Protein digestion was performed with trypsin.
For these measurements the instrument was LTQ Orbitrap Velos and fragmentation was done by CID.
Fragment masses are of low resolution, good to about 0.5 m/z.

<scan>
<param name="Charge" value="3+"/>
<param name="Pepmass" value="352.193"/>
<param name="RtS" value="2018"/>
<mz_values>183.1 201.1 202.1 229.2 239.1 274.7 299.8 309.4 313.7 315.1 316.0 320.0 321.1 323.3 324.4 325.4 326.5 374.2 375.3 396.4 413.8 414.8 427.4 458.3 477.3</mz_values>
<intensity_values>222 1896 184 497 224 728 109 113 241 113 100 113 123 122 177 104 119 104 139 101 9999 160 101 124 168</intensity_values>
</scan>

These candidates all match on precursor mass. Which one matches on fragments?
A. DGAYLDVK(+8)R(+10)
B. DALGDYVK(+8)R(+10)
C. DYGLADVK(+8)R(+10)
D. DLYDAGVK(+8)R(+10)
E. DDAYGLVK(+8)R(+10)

Pick D, DLYDAGVK(+8)R(+10).

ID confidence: good, 90%
Fragment ions: 413.8 is y_7(2+); 201.1 is a_2; 274.7 is y_5(2+); 229.2 is b_2; 239.1 is y_4(2+)